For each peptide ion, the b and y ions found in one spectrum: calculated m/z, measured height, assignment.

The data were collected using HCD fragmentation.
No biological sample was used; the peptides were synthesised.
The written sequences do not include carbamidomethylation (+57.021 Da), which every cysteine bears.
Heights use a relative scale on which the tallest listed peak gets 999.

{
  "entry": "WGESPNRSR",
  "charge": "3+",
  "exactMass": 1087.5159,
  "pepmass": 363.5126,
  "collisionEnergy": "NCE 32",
  "ms2": [[175.12,183,"y1"],[209.63,9,"y3(2+)"],[262.15,82,"y2"],[266.65,12,"y4(2+)"],[315.18,224,"y5(2+)"],[358.69,562,"y6(2+)"],[423.21,142,"y7(2+)"],[451.73,999,"y8(2+)"],[629.35,43,"y5"],[716.38,10,"y6"]]
}

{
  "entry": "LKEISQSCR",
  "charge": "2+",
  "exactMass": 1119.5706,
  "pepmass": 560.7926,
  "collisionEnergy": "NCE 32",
  "ms2": [[175.12,82,"y1"],[242.19,246,"b2"],[371.23,212,"b3"],[422.18,72,"y3"],[484.31,46,"b4"],[504.25,384,"y8(2+)"],[550.24,51,"y4"],[637.27,450,"y5"],[750.36,407,"y6"],[879.40,999,"y7"],[1007.49,20,"y8"]]
}

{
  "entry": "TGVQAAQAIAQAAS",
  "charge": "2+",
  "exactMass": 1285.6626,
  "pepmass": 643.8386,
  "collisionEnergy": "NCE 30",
  "ms2": [[106.05,367,"y1"],[159.08,220,"b2"],[177.09,287,"y2"],[248.12,134,"y3"],[258.14,184,"b3"],[376.18,167,"y4"],[386.20,228,"b4"],[447.22,120,"y5"],[457.24,215,"b5"],[528.28,254,"b6"],[656.34,206,"b7"],[727.37,999,"b8"],[840.46,656,"b9"],[901.47,45,"y10"],[911.49,310,"b10"],[1039.55,160,"b11"]]
}